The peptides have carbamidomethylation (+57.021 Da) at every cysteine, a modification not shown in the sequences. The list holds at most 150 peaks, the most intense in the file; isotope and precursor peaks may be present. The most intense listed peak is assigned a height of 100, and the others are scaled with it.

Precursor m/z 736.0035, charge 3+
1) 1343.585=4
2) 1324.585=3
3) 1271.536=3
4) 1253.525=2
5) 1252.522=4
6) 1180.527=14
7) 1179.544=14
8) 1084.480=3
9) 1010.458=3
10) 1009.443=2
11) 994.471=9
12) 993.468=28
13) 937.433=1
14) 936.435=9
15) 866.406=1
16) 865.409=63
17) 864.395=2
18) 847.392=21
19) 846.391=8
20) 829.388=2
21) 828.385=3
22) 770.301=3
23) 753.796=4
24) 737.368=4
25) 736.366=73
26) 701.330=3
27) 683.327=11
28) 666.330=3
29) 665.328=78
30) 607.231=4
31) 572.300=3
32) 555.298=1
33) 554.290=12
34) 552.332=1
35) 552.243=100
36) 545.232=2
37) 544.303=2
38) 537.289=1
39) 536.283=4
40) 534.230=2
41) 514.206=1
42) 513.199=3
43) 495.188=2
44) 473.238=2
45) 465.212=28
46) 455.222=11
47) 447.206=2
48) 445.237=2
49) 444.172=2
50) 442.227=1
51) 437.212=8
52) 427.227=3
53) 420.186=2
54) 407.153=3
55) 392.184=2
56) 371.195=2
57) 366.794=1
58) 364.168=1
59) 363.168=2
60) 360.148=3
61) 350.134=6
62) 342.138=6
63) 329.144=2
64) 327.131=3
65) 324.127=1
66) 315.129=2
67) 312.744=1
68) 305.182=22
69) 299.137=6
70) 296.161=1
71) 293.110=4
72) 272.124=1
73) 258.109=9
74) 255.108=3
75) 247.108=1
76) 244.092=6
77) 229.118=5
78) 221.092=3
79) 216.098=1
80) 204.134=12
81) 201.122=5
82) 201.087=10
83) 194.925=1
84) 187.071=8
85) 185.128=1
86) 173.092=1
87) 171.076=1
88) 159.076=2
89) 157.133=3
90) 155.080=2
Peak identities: 204.134 y2; 305.182 y3; 465.212 y4; 552.243 y5; 665.328 y6; 865.409 y8; 936.435 y9; 993.468 y10; 1179.544 y12; 216.098 b3; 360.148 b5; 473.238 b6; 572.300 b7; 864.395 b9; 1084.480 b11; 447.206 y4-H2O; 534.230 y5-H2O; 847.392 y8-H2O; 1324.585 y13-H2O; 255.108 b4-H2O; 342.138 b5-H2O; 455.222 b6-H2O; 554.290 b7-H2O; 683.327 b8-H2O; 846.391 b9-H2O; 1009.443 b10-H2O; 1252.522 b13-H2O; 445.237 a6; 157.133 internal AL-CO; 159.076 internal GT; 173.092 internal AE-CO; 185.128 internal AL; 187.071 internal GE; 201.087 internal AE; 201.122 internal SI; 221.092 internal YG; 229.118 internal VE; 244.092 internal GEG; 258.109 internal EGA; 272.124 internal AEA; 293.110 internal EY; 299.137 internal YY-CO; 315.129 internal GEGA; 327.131 internal YY; 329.144 internal GAEA; 350.134 internal YGE; 392.184 internal VEY; 407.153 internal YGEG; 513.199 internal EYYG; 514.206 internal EYYG M+1; 555.298 b7-H2O M+1; 666.330 y6 M+1; 866.406 y8 M+1; 937.433 y9 M+1; 994.471 y10 M+1; 1253.525 b13-H2O M+1
Peptide call: GGTGSIVEYYGEGAEALSCTGK
Confidence: firm
Other possibilities: none close
Modifications: only the fixed ones
Precursor error: -0.4 ppm
Share of listed intensity explained: 77%
Bonds covered: 15 of 21
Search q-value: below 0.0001
Observed mass: 2204.989 Da

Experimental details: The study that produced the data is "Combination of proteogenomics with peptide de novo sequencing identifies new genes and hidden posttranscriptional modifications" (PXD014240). Source organism: Sordaria macrospora. The protease here was trypsin.